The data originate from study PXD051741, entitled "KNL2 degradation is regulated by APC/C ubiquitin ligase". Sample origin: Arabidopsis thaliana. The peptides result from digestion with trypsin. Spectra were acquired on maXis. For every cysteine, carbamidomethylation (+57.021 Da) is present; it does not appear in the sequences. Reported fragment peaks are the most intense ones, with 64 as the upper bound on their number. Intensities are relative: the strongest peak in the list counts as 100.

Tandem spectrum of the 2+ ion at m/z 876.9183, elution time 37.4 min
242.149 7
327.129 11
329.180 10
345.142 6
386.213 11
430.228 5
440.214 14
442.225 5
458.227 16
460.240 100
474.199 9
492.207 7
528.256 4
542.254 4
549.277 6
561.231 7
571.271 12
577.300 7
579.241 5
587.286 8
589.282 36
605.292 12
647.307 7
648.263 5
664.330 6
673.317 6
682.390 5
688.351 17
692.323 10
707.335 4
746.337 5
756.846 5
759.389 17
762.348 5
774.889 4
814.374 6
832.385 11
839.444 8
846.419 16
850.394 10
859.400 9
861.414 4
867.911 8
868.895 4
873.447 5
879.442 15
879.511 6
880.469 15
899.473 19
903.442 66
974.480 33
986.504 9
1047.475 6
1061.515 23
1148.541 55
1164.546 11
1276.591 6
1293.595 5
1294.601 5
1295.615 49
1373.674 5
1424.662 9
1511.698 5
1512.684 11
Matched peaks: 460.240 y4+, 589.282 y5+ +E, 688.351 y6+ +V, 759.389 y7+ +A, 846.419 y8+ +S, 903.442 y9+ +G, 974.480 y10+ +A, 1061.515 y11+ +S, 1148.541 y12+ +S, 1295.615 y13+ +F, 1424.662 y14+ +E, 1511.698 y15+ +S, 242.149 b3+ +GAI, 329.180 b4+ +S, 458.227 b5+ +E, 605.292 b6+ +F, 692.323 b7+ +S, 850.394 b9+ +SA, 1164.546 b13+, 1293.595 b14+ +E, 442.225 y4-H2O+, 571.271 y5-H2O+, 440.214 b5-H2O+, 587.286 b6-H2O+, 832.385 b9-H2O+, 1047.475 b12-H2O+, 430.228 a5+, 577.300 a6+, 664.330 a7+, 867.911 precursor-H2O++, 1294.601 b14+ iso1
Matches:
* GAISEFSSAGSAVEPSEK: 99%
Mods: none
Molecular formula: C74H117N19O30
Cleavages seen: 12 of 17
Neutral mass: 1751.822 Da
Residues the ladder does not order: G1-I3, P15-K18